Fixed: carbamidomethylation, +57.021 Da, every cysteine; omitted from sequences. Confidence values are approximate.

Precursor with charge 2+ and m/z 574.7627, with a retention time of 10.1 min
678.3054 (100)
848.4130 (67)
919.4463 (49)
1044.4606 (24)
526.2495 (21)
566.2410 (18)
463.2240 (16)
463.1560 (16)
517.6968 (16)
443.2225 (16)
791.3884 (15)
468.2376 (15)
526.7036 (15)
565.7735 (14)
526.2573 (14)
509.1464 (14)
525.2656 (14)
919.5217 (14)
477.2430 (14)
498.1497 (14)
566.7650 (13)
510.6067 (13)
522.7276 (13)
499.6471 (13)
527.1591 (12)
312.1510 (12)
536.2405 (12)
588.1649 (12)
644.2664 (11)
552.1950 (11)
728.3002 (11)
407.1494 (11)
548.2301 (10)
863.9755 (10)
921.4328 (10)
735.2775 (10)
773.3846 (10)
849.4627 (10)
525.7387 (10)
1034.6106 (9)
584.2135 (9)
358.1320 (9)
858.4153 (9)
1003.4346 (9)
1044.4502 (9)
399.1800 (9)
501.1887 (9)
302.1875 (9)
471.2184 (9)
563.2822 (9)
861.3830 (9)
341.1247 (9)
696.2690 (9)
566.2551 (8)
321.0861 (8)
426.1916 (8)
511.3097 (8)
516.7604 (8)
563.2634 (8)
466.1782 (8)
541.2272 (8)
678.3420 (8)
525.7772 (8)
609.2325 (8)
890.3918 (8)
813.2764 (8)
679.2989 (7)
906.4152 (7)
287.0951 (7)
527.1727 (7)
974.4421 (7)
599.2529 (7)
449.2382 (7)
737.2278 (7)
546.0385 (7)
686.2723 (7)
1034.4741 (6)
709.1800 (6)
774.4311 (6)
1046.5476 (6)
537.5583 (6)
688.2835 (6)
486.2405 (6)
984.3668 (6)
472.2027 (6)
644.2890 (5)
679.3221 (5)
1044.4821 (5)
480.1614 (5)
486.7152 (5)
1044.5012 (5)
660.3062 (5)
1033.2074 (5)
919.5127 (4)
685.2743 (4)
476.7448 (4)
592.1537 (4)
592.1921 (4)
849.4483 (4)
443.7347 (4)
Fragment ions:
563.2822	y5
678.3054	y6
791.3884	y7
848.4130	y8
919.4463	y9
1034.4741	y10
358.1320	b4
471.2184	b5
773.3846	y7-H2O
443.2225	a5
566.2551	precursor-NH3++
Best candidate: NDAGIDSTNNK (0.99)
PTMs: none
Calculated monoisotopic mass: 1147.5105 Da
Bonds covered: 6 of 10
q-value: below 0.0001
From protein: Centrosomal protein POC5 (POC5, Q8NA72)
Protein positions: 374-384
Neutral mass: 1147.511 Da
Order taken from the database: S7-K11

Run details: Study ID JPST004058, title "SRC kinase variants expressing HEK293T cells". The sample was obtained from Homo sapiens. Sample conditions: strain: HEK293T; material: cell lysate; extract: TiO2 phosphopeptide enrichment. Proteolytic enzyme: trypsin.